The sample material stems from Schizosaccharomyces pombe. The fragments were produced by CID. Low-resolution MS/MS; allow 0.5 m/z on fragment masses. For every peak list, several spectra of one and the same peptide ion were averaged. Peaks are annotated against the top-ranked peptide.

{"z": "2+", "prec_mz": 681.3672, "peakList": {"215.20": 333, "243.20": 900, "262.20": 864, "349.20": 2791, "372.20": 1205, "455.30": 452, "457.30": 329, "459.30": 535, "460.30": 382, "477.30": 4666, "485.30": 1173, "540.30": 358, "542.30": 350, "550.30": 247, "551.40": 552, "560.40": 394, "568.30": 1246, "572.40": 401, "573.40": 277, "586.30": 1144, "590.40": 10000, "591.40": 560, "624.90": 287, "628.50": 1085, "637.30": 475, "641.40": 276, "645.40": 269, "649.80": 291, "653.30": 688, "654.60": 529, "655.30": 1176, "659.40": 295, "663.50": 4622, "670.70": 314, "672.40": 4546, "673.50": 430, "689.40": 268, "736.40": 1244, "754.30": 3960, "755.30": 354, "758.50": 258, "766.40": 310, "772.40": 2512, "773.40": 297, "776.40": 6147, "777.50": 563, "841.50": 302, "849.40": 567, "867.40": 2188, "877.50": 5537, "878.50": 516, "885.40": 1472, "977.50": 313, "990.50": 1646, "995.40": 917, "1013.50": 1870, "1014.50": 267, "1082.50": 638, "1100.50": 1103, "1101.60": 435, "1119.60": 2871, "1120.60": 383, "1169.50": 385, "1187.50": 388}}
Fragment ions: y2+ +SR 262.20, y3+ +S 349.20, y4+ +Q 477.30, y5+ +I 590.40, y6+ +V 689.40, y7+ +S 776.40, y8+ +T 877.50, y9+ +L 990.50, y10+ +E 1119.60, y10++ 560.40, y11++ +E 624.90, b2+ +IE 243.20, b3+ +E 372.20, b4+ +L 485.30, b5+ +T 586.30, b7+ +SV 772.40, b8+ +I 885.40, b9+ +Q 1013.50, b10+ +S 1100.50, b11+ +S 1187.50, y4-H2O+ 459.30, y5-H2O+ 572.40, y7-H2O+ 758.50, b5-H2O+ 568.30, b6-H2O+ 655.30, b8-H2O+ 867.40, b10-H2O+ 1082.50, a2+ 215.20, a4+ 457.30, a6+ 645.40, p-H2O++ 672.40, y5+ M+1 591.40, b7+ M+1 773.40, y7+ M+1 777.50, y8+ M+1 878.50, b9+ M+1 1014.50, y10+ M+1 1120.60
Rank 1: IEELTSVIQSSR (confident, 99%)
Modifications: none; Molecular formula: C57H100N16O22; Cleavages seen: 11 of 11; Residues whose order the peaks leave open: none